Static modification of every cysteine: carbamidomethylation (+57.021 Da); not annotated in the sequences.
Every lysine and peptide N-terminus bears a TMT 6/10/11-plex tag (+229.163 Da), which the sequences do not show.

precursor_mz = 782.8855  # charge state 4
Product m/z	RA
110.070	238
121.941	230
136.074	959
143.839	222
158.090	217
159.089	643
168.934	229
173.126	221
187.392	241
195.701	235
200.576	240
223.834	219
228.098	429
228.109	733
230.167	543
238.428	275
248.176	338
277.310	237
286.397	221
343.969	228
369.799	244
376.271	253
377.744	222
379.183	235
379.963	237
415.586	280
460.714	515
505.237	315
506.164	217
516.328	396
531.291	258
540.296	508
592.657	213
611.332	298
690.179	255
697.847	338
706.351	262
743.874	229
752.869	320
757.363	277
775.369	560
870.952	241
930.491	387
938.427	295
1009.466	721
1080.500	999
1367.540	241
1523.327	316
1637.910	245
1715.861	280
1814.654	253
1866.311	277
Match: EWETYAAVLWQQAEDSRQSSTGK (probable, 90%)
Formula: C132[13C]8H212N34[15N]2O45; Error: -15.6 ppm; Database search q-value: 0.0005; Protein match: Succinate dehydrogenase assembly factor 3, mitochondrial (Sdhaf3, Q8BQU3); Residues: 56-78; Order not fixed by the main ion series: E1-T4, V8-Q12, A13-D15, S16-G22
Fragment matches:
| m/z | ion |
|---|---|
| 1080.500 | b7 |
| 136.074 | imm(Y) |
| 1009.466 | b6 |
| 159.089 | imm(W) |
| 775.369 | b4 |
| 230.167 | whole tag |
| 540.296 | y8++ |
| 516.328 | y3-H2O |
| 697.847 | y11++ |
| 752.869 | y12-H2O++ |
| 938.427 | b5 |
| 757.363 | b4-H2O |
| 531.291 | y8-H2O++ |
| 376.271 | y1 |

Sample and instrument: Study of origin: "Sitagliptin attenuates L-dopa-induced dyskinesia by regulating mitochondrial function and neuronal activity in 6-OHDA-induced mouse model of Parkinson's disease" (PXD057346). Origin (species): Mus musculus. Experimental condition: run type: fraction series; material: striatum; mixed conditions: vehicle + L-dopa and sitagliptin + L-dopa; fraction: fraction 07. The protein sample was treated with trypsin for digestion. These are HCD spectra acquired on Orbitrap Exploris 240.